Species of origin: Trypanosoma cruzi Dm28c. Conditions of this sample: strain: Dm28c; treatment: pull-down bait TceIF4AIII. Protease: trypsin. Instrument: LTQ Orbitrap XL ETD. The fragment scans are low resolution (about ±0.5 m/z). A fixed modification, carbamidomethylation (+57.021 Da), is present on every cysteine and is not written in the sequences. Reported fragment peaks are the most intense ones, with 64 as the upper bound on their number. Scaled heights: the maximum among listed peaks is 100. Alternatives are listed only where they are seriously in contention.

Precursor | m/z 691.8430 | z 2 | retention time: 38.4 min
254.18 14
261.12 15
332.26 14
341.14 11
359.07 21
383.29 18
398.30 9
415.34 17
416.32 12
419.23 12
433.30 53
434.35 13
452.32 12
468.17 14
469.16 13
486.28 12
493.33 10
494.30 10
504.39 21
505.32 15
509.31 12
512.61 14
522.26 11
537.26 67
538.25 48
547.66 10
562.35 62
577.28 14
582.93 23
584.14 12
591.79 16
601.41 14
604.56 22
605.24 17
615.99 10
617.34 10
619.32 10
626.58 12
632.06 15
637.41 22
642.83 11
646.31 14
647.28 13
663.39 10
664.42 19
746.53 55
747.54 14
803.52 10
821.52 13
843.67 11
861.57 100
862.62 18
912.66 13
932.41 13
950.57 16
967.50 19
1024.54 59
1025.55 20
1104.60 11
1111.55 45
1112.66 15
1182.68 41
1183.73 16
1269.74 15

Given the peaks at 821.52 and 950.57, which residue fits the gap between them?
The separation is 129.05, consistent with glutamate (E) at residue mass 129.04.

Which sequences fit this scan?
LSASYDALETANK (0.99)

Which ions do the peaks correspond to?
mz,ion
254.18,b3-18
261.12,y2
332.26,y3
415.34,y4-18
433.30,y4
434.35,y4 isotope
494.30,a5
504.39,b5-18
522.26,b5
562.35,y5
619.32,b6-18
637.41,b6
746.53,y7
747.54,y7 isotope
803.52,b8-18
821.52,b8
861.57,y8
862.62,y8 isotope
950.57,b9
1024.54,y9
1025.55,y9 isotope
1104.60,b11-18
1111.55,y10
1112.66,y10 isotope
1182.68,y11
1183.73,y11 isotope
1269.74,y12

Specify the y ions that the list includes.
y2, y3, y4, y5, y7, y8, y9, y10, y11 and y12.